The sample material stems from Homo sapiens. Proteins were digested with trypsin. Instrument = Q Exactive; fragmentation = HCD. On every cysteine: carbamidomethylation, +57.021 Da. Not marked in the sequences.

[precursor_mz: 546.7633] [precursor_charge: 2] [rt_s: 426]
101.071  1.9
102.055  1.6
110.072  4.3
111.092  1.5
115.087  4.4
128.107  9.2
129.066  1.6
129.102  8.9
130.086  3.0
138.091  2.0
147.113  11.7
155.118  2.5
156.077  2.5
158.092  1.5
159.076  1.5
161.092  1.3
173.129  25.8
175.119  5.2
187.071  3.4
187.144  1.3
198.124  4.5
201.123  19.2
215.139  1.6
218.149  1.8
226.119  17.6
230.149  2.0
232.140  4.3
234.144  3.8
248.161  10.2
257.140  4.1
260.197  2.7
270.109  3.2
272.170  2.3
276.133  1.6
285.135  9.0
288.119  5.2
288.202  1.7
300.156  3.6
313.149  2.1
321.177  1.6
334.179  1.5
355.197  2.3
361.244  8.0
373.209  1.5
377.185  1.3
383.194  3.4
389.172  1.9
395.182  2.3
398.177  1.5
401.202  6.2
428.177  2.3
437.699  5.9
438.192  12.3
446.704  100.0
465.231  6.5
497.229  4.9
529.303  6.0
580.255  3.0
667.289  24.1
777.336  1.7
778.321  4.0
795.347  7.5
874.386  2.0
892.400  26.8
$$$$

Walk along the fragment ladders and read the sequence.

In neutral form, the 2+ precursor at m/z 546.7633 has a mass of 1091.512 Da.

The y series is read from the C-terminus and starts from water plus a proton (19.018):
y1 147.113: +128.095 = K
y2 234.144: +87.031 = S
y3 321.177: +87.033 = S
y5 465.231: +144.054 = a gap that could be G + S
y6 580.255: +115.024 = D
y7 667.289: +87.034 = S
y8 795.347: +128.058 = Q
y9 892.400: +97.053 = P
From the last y ion to the whole peptide (MH+): 200.12 = a gap that could be L/I + S, or T + V

So far the sequence reads [gap 200.12]PQSD[gap 144.054]SSK, with masses in place of the unread parts.

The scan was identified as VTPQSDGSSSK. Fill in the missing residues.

The gap of 200.12 is VT, calculated 200.116.
The gap of 144.054 is GS, calculated 144.053.
The whole peptide comes to 1091.509 Da, against 1091.512 measured.

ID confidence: 0.99
Assignments: 147.113 -> y1, 234.144 -> y2, 321.177 -> y3, 465.231 -> y5, 580.255 -> y6, 667.289 -> y7, 795.347 -> y8, 398.177 -> y8++, 892.400 -> y9, 446.704 -> y9++, 497.229 -> y10++, 201.123 -> b2, 129.102 -> y1-H2O, 130.086 -> y1-NH3, 777.336 -> y8-H2O, 778.321 -> y8-NH3, 389.172 -> y8-H2O++, 874.386 -> y9-H2O, 437.699 -> y9-H2O++, 438.192 -> y9-NH3++, 173.129 -> a2, 198.124 -> int(PQ-CO), 226.119 -> int(PQ), 313.149 -> int(PQS), 428.177 -> int(PQSD), 101.071 -> imm Q